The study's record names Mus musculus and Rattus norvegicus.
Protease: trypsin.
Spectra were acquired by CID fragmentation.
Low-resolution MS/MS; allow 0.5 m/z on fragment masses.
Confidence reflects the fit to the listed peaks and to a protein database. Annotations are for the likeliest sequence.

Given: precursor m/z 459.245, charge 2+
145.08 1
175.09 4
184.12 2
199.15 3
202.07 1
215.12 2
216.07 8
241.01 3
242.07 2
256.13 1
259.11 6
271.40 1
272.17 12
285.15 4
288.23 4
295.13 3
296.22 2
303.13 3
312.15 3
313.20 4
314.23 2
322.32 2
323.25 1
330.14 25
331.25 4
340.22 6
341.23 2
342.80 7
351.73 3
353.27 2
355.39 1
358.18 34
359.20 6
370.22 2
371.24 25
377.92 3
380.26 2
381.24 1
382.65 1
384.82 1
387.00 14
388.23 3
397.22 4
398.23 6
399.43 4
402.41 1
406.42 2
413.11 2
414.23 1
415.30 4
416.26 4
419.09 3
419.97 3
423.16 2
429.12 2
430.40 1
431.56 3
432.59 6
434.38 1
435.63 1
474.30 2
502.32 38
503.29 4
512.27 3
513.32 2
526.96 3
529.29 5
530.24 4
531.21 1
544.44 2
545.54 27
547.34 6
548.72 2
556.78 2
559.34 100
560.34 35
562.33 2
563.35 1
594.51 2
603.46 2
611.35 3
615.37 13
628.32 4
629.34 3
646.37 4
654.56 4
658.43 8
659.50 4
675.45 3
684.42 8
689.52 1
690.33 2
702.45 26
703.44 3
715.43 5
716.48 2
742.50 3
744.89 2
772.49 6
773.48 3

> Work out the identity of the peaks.
175.09: y1 +R, 272.17: y2 +P, 371.24: y3 +V, 502.32: y4 +M, 615.37: y5 +L, 702.45: y6 +S, 216.07: b2 +TN, 303.13: b3 +S, 416.26: b4 +L, 547.34: b5 +M, 646.37: b6 +V, 684.42: y6-H2O, 199.15: b2-NH3, 285.15: b3-H2O, 398.23: b4-H2O, 529.29: b5-H2O, 628.32: b6-H2O, 503.29: y4 isotope, 703.44: y6 isotope

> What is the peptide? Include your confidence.
TNSLMVPR
Estimated probability: 99%

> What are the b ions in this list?
b2, b3, b4, b5 and b6.